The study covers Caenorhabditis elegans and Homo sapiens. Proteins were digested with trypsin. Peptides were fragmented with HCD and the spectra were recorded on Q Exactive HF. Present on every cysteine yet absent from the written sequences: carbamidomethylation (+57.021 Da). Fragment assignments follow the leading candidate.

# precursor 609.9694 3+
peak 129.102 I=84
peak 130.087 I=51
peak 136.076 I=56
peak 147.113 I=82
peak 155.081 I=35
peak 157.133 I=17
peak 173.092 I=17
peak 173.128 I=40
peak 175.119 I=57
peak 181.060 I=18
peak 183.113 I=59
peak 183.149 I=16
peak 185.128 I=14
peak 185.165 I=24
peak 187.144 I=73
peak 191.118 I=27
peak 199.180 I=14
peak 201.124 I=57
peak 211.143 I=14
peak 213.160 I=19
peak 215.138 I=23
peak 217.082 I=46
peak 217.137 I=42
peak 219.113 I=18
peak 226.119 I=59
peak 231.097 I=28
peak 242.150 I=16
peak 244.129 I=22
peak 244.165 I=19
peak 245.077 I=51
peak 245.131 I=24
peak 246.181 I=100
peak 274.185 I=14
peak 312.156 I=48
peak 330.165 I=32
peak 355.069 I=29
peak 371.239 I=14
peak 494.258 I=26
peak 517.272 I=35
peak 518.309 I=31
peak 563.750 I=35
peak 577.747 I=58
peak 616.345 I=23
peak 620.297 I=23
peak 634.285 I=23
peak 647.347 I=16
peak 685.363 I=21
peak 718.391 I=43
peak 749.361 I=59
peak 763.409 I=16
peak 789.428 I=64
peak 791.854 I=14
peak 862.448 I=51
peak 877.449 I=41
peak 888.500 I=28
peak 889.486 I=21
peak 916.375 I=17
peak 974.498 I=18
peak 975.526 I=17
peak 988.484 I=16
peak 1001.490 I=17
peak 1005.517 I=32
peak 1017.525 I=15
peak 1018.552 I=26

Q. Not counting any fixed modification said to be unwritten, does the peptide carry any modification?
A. No, none.

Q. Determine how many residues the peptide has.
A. Number of residues: 15.

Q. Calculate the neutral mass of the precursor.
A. 1826.886 Da, the result of (m/z minus 1.00728) times 3.

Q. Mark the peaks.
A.
y1-H2O	129.102
y1-NH3	130.087
y1	147.113
a2	217.082
b2	245.077
y2	246.181
b9^2+	577.747
b10^2+	634.285
y11^2+	685.363
b13^2+	791.854
b7	916.375

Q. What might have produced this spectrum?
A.
1. DEVDWRDTHLVTDVK - near certain

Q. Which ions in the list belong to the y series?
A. y1, y2 and y11.